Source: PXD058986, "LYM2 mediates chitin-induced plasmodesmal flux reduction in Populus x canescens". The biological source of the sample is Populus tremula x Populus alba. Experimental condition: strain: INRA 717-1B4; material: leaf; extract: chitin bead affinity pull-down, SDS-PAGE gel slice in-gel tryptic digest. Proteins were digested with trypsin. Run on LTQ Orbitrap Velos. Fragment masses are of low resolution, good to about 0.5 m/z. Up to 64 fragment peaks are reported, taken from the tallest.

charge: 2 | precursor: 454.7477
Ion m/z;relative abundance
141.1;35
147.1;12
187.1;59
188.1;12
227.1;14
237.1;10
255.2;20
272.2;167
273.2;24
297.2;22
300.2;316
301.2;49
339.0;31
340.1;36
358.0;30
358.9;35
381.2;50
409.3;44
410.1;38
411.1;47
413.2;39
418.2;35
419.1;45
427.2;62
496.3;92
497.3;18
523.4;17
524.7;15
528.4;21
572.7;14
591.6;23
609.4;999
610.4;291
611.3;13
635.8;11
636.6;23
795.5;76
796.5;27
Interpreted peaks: 381.2 -> y3 | 496.3 -> y4 | 609.4 -> y5 | 795.5 -> y6 | 300.2 -> b2 | 413.2 -> b3 | 528.4 -> b4 | 272.2 -> a2 | 497.3 -> y4 isotope | 610.4 -> y5 isotope | 796.5 -> y6 isotope
Putative peptide: LWLDFSK, very high
PTMs: none; Precursor error: +0.5 ppm; Backbone bonds with an ion: 4 of 6; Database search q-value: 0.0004; Neutral mass: 907.481 Da; Residues whose order the peaks leave open: F5-K7